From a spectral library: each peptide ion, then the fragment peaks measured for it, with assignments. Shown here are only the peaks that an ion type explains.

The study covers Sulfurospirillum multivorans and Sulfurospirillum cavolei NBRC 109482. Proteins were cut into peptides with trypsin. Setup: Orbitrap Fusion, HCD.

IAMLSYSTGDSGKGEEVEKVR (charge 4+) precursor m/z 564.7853
789.3941 ... 1000 [y15++]
914.4421 ... 786 [y17++]
185.1287 ... 579 [b2]
217.1371 ... 566 [int ML-CO]
223.1080 ... 530 [int SY-CO]
745.8779 ... 438 [y14++]
157.1337 ... 434 [a2]
695.3543 ... 408 [y13++]
870.9258 ... 360 [y16++]
136.0759 ... 271 [imm. Y]
609.3293 ... 238 [y11++]
970.9838 ... 221 [y18++]
316.1693 ... 211 [b3]
945.5022 ... 190 [y8]
203.0851 ... 184 [int AM]
251.1029 ... 178 [int SY]
245.1321 ... 178 [int ML]
175.0902 ... 159 [int AM-CO]
201.1236 ... 120 [int LS]
175.1191 ... 93 [y1]
531.3262 ... 86 [y4]
402.2828 ... 81 [y3]
780.3891 ... 80 [y15-H2O++]
666.8430 ... 79 [y12++]
173.1286 ... 76 [int LS-CO]
905.4372 ... 73 [y17-H2O++]
609.9634 ... 72 [y17+++]
332.1642 ... 72 [int MLS]
526.5980 ... 68 [y15+++]
580.9528 ... 67 [y16+++]
630.3950 ... 62 [y5]
759.4378 ... 53 [y6]
497.5873 ... 49 [y14+++]
338.1351 ... 42 [int SYS]
314.1537 ... 42 [int MLS-H2O]
647.6586 ... 41 [y18+++]
736.8728 ... 37 [y14-H2O++]
1217.6509 ... 36 [y11]
861.9203 ... 35 [y16-H2O++]
320.1245 ... 33 [int SYS-H2O]
274.1876 ... 32 [y2]
1130.6189 ... 29 [y10]
186.1241 ... 29 [int GK]
189.0873 ... 29 [int ST]
403.2014 ... 28 [int AMLS]
537.3021 ... 28 [y9++]
961.9779 ... 27 [y18-H2O++]
888.4811 ... 27 [y7]
473.2545 ... 25 [y8++]
686.3492 ... 25 [y13-H2O++]
361.1358 ... 25 [int STGD]
463.9046 ... 23 [y13+++]
161.0923 ... 20 [int ST-CO]
406.5548 ... 20 [y11+++]
315.7006 ... 18 [y5++]
1389.7015 ... 17 [y13]
380.2220 ... 16 [y6++]
1073.5981 ... 15 [y9]
Confidence: high

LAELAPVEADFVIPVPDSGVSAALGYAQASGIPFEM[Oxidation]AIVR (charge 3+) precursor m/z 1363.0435
978.5081 ... 1000 [y8]
914.5104 ... 359 [y8-CH4SO]
1255.6571 ... 175 [b12]
1235.6489 ... 159 [y11]
1148.6162 ... 159 [y10]
1306.6829 ... 140 [y12]
512.2341 ... 122 [int PVEAD]
1360.6937 ... 99 [y27++ M+1]
175.1191 ... 97 [y1]
1262.1292 ... 92 [y25++]
498.2921 ... 77 [b5]
314.1709 ... 76 [b3]
659.3049 ... 73 [int PVEADF]
1368.7435 ... 70 [b13]
456.2086 ... 66 [int PDSGV]
274.1874 ... 65 [y2]
1084.6118 ... 64 [y10-CH4SO]
1171.6453 ... 64 [y11-CH4SO]
1725.8658 ... 63 [y16]
1091.5906 ... 59 [y9]
1505.7786 ... 57 [y14]
385.2082 ... 55 [int AELA]
1360.1882 ... 55 [y27++]
326.1711 ... 53 [int PVE]
1435.7445 ... 50 [y13 M+1]
1156.5881 ... 50 [b11]
387.2705 ... 48 [y3]
458.3084 ... 46 [y4]
397.2078 ... 42 [int APVE]
734.3862 ... 41 [y6]
595.3455 ... 41 [b6]
1009.5212 ... 40 [b10]
605.3443 ... 39 [y5]
1434.7451 ... 39 [y13]
470.2987 ... 36 [a5]
1242.6880 ... 33 [y12-CH4SO]
1668.8351 ... 32 [y15]
427.2548 ... 31 [b4]
310.2122 ... 28 [int VIP]
1661.8638 ... 27 [y16-CH4SO]
694.4142 ... 26 [b7]
Confidence: high

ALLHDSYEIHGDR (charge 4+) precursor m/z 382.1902
110.0714 ... 1000 [imm. H]
484.2268 ... 990 [y4]
347.1674 ... 900 [y3]
242.6168 ... 704 [y4++]
157.1336 ... 677 [a2]
175.1190 ... 540 [y1]
410.1831 ... 524 [y10+++]
136.0757 ... 522 [imm. Y]
251.1503 ... 400 [int LH]
253.0932 ... 386 [int HD]
597.3113 ... 379 [y5]
726.3542 ... 273 [y6]
299.1588 ... 181 [y5++]
223.1553 ... 175 [int LH-CO]
976.4496 ... 155 [y8]
546.2420 ... 154 [y9++]
1091.4766 ... 145 [y9]
223.1078 ... 133 [int SY-CO]
348.1191 ... 119 [int DSY-H2O]
889.4179 ... 115 [y7]
503.1890 ... 111 [int HDSY]
614.7714 ... 108 [y10++]
495.1728 ... 104 [int DSYE]
185.1286 ... 96 [b2]
488.7279 ... 95 [y8++]
293.1134 ... 94 [int YE]
445.2122 ... 86 [y7++]
340.1252 ... 83 [int HDS]
366.1772 ... 80 [int LHD]
467.2003 ... 70 [y4-NH3]
354.6748 ... 63 [y6-H2O++]
251.1028 ... 63 [int SY]
175.0714 ... 63 [int DS-CO]
158.0925 ... 61 [y1-NH3]
364.2344 ... 57 [int LLH]
195.0878 ... 55 [int HG]
708.3428 ... 53 [y6-H2O]
380.1453 ... 51 [int SYE]
290.1457 ... 48 [y2]
447.8777 ... 48 [y11+++]
330.1410 ... 45 [y3-NH3]
310.1145 ... 44 [int HGD]
366.1282 ... 44 [int DSY]
203.0663 ... 41 [int DS]
363.6805 ... 38 [y6++]
453.2095 ... 38 [int LHDS]
537.2372 ... 37 [y9-H2O++]
322.1147 ... 36 [int HDS-H2O]
265.1184 ... 36 [int YE-CO]
605.7662 ... 33 [y10-H2O++]
Confidence: high